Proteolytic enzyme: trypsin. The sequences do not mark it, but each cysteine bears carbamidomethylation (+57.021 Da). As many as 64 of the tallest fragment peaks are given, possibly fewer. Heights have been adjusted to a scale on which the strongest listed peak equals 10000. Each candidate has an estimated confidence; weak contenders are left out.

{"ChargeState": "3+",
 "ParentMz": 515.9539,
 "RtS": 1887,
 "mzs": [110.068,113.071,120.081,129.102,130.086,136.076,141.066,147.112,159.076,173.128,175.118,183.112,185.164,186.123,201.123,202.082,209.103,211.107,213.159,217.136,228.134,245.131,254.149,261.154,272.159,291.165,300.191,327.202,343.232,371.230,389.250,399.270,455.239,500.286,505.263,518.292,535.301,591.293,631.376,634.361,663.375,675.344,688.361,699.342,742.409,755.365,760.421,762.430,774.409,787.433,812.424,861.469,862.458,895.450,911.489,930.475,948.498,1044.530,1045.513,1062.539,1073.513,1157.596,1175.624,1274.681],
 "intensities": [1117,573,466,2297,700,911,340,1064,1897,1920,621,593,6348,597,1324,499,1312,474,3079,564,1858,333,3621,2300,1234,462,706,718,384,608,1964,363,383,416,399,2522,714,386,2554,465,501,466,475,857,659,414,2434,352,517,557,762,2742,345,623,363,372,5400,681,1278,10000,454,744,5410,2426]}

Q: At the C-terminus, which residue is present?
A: That is lysine (K).

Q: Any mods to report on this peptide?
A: No, there is none to report.

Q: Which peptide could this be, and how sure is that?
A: ASLVINSTEIEGGKK (confidence 99%)

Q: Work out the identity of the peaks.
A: y10 = 1062.539 | internal-LV-28 = 185.164 | y11 = 1175.624 | y9 = 948.498 | b3-18 = 254.149 | internal-LV = 213.159 | y8 = 861.469 | y6 = 631.376 | y5 = 518.292 | y7 = 760.421 | y12 = 1274.681 | y1-18 = 129.102 | y4 = 389.250 | internal-SL-28 = 173.128 | b2 = 159.076 | internal-IN = 228.134 | internal-SL = 201.123 | y10-17 = 1045.513 | b3 = 272.159 | y1 = 147.112 | b11 = 1157.596 | internal-VIN = 327.202 | internal-SLV = 300.191 | y1-17 = 130.086 | y10-18 = 1044.530 | y7-18 = 742.409 | b4 = 371.230 | internal-GK = 186.123 | internal-SL-18 = 183.112 | internal-NS = 202.082 | y5-18 = 500.286 | a4 = 343.232 | b2-18 = 141.066
Probably mixed in: AHINVVVIGHVDSGK, 3+, precursor 515.62. Ions: b2 = 209.103 | y3 = 291.165 | y5 = 505.263 | b5 = 535.301 | y7 = 699.342 | y8 = 812.424 | y9 = 911.489